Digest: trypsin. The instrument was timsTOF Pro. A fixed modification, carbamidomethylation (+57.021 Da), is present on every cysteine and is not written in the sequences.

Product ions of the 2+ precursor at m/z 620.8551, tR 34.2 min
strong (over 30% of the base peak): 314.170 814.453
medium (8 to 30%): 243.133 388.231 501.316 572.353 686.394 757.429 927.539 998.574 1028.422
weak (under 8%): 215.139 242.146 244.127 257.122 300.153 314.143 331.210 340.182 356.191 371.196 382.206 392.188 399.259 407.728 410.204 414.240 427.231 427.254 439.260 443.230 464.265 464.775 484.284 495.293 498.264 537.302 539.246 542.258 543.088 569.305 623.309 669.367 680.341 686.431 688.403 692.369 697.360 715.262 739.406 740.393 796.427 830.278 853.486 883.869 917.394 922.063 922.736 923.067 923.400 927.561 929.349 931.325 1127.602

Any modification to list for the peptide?
No, none to report.

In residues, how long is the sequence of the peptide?
Residue count: 13.

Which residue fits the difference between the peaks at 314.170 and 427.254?
Difference 113.084, in line with leucine or isoleucine (L/I) (residue mass 113.084).

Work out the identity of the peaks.
y9 = 814.45 | b3 = 314.17 | y11 = 998.57 | y10 = 927.54 | y8 = 757.43 | y5 = 501.32 | y7 = 686.39 | b2 = 243.13 | y4 = 388.23 | y6 = 572.35 | a4 = 399.26 | a2 = 215.14 | b4 = 427.25 | int. IGAN = 356.19 | b8 = 740.39 | y12 = 1127.60 | int. GANA = 314.14 | b7 = 669.37 | y3 = 331.21 | y10++ = 464.27 | y9++ = 407.73 | b9 = 853.49 | b5 = 484.28 | b6-H2O = 537.30

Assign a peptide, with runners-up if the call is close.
{"LEAIGANALGGVR": "firm"}

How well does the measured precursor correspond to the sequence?
+1.7 ppm, based on a calculated m/z of 620.8540.

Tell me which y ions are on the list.
y3, y4, y5, y6, y7, y8, y9, y10, y11 and y12.